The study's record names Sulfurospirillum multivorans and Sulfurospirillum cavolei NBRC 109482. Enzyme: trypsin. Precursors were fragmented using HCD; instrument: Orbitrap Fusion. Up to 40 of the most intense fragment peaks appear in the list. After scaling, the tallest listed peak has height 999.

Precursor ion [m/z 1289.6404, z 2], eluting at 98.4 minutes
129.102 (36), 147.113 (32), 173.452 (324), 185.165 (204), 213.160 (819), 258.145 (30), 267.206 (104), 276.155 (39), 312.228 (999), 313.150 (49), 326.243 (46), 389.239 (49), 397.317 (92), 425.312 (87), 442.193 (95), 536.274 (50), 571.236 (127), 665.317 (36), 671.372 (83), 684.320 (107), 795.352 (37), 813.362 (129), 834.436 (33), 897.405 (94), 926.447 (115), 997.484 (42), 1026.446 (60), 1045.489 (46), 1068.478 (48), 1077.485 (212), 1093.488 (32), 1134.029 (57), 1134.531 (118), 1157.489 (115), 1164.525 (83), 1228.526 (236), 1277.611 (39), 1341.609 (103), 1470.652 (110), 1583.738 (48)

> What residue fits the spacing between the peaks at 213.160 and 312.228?
The spacing of 99.068 matches valine (V), whose residue mass is 99.068.

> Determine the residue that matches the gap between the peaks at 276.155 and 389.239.
Spacing 113.084 -> leucine or isoleucine (L/I), residue mass 113.084.

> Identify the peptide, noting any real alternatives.
VLVIPTNEELEIAMETMEM[Oxidation]IEK
Match probability: 0.99

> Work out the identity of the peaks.
312.228 = b3, 213.160 = b2, 1228.526 = y10, 1077.485 = y18^2, 185.165 = a2, 571.236 = PTNEE internal, 1134.531 = y19^2 isotope, 1157.489 = y9, 1470.652 = y12, 684.320 = PTNEEL internal, 1341.609 = y11, 442.193 = PTNE internal, 897.405 = y7, 397.317 = a4, 425.312 = b4, 1164.525 = y10-CH4SO, 1026.446 = y8, 1134.029 = y19^2, 536.274 = y4, 313.150 = PTN internal, 389.239 = y3, 1068.478 = y18-H2O^2, 1583.738 = y13, 1045.489 = y18-CH4SO^2, 326.243 = LVI internal, 1277.611 = y11-CH4SO, 276.155 = y2, 129.102 = y1-H2O, 665.317 = y5, 147.113 = y1, 1093.488 = y9-CH4SO, 258.145 = y2-H2O

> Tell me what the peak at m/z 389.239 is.
The ion at m/z 389.239 is y3, corresponding to the last 3 residues (IEK), charge 1+.

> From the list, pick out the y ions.
y1, y2, y3, y4, y5, y7, y8, y9, y10, y11, y12, y13, y18 and y19.

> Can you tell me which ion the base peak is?
The peak at m/z 312.228 comes from b3, that is, the first 3 residues (VLV), charge 1+.

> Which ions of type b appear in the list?
b2, b3 and b4.